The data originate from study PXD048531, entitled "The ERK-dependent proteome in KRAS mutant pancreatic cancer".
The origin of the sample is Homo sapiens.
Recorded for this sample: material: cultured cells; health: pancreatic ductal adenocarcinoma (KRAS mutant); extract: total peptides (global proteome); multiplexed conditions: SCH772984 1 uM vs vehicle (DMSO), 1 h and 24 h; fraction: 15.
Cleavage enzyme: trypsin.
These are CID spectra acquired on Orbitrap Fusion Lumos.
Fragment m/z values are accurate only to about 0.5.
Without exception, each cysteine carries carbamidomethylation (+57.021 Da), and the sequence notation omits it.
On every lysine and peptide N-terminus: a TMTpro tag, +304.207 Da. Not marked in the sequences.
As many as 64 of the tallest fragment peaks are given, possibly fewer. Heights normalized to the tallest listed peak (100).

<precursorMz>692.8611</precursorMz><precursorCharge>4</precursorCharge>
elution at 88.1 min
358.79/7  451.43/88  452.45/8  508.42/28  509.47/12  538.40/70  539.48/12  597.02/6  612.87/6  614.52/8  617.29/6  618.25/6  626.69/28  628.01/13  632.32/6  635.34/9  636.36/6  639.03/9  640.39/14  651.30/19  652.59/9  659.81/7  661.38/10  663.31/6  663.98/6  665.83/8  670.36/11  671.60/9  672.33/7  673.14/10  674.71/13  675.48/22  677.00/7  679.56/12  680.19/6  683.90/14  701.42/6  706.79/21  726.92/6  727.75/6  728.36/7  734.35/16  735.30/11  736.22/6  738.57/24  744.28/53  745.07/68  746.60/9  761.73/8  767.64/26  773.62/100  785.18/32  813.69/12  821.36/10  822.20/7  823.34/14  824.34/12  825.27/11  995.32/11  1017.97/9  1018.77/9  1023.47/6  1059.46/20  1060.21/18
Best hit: QTTVSN[Deamidated]SQQAYQEAFEISK (0.75); or Q[Deamidated]TTVSNSQQAYQEAFEISK (0.10)
Source protein: 14-3-3 protein beta/alpha (YWHAB, P31946)
Residues: 141-159
Taxon: Homo sapiens
Fragment assignments (first sequence):
451.43,y1
452.45,y1 M+1
538.40,y2
539.48,y2 M+1
617.29,b3-H2O
635.34,b3
640.39,b9++
651.30,y3
734.35,b4
745.07,y10++
821.36,b5 or b12++
1017.97,y15++
1023.47,b7
1059.46,b16++